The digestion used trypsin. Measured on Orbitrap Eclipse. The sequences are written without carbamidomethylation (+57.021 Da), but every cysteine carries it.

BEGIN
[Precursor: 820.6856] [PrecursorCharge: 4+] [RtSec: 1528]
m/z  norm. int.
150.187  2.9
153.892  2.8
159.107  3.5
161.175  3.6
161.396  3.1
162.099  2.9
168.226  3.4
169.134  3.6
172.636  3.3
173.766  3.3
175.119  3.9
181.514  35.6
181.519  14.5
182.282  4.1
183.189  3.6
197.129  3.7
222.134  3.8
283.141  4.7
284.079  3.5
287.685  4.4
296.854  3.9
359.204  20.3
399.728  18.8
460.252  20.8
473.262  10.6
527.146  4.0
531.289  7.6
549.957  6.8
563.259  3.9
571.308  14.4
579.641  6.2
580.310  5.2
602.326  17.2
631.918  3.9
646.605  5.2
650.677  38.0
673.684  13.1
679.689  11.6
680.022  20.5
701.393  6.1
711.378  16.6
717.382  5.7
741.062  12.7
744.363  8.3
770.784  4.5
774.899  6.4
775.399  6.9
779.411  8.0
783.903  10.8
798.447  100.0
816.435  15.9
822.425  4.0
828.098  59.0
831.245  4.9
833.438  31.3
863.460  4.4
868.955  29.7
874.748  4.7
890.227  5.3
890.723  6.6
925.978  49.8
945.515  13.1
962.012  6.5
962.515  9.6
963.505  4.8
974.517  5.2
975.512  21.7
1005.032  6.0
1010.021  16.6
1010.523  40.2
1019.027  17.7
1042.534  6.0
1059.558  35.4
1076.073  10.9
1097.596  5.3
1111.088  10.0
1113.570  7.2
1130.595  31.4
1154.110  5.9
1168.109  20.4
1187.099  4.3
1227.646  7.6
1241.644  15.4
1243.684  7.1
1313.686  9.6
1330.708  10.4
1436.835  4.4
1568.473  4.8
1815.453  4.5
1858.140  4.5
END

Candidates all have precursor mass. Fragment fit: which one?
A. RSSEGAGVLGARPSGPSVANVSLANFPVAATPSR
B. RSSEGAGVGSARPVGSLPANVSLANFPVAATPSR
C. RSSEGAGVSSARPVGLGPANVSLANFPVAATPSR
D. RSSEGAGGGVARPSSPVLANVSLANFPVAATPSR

The answer is A, RSSEGAGVLGARPSGPSVANVSLANFPVAATPSR.

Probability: 99%
Matched peaks: 798.447 y8+, 828.098 b26+++, 925.978 b20++, 1010.523 b22-NH3++, 650.677 b21+++, 1059.558 y10+, 1130.595 y11+, 833.438 b18++, 868.955 b19++, 975.512 b21++, 460.252 y4+, 680.022 b22+++ iso1, 1168.109 b25++, 359.204 y3+, 399.728 y8++, 1019.027 b22++, 602.326 y6+, 1010.021 b22-H2O++, 816.435 p-NH3++++, 1241.644 b26++, 571.308 b12++, 945.515 y9+, 741.062 b24+++, 679.689 b22+++, 783.903 b17++, 473.262 y9++, 1330.708 y13+, 1111.088 b24++, 1313.686 y13-NH3+, 744.363 b8+, 531.289 y5+, 1113.570 y11-NH3+, 1243.684 y12+, 775.399 b17-H2O++ iso1, 774.899 b17-H2O++, 579.641 b19+++, 701.393 y7+, 1042.534 y10-NH3+, 717.382 b23+++, 974.517 b31+++, 175.119 y1+, 197.129 PV internal, 169.134 PV-CO internal